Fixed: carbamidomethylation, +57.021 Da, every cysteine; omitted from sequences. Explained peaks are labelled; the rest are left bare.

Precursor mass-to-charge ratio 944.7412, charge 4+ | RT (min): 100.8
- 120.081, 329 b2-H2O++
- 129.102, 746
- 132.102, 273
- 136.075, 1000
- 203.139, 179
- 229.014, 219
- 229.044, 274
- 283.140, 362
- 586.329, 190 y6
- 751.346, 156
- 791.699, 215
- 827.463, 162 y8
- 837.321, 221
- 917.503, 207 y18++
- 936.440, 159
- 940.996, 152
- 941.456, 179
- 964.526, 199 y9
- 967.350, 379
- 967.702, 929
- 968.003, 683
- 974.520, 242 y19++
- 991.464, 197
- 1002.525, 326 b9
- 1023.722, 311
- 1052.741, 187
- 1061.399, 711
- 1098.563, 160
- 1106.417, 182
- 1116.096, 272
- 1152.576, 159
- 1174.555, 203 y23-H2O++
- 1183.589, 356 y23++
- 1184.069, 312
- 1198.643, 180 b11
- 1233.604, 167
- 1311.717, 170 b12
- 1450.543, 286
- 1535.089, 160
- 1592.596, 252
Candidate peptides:
1. KQLSPTEAFPVLVGDMDNSGSLNAQVIHQLGPGLRS (90%)
Modified residues: none
Theoretical neutral mass: 3774.9363 Da
Error: -0.2 ppm
Explained intensity: 21%
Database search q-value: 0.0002
Protein match: Mitochondrial import receptor subunit TOM40 homolog (TOMM40, O96008)
Order not shown by the fragments: K1-F9, P10-V11, G14-D17, S19-I27, Q29-L30, G31-S36

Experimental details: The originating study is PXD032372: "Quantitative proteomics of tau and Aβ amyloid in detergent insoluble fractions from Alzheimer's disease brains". The sample was obtained from Homo sapiens. Conditions of this sample: material: frontal cortex; clinical group: Alzheimer's disease. The proteins were cleaved with Lys-N. MS2 spectra: HCD, acquired on Orbitrap Eclipse.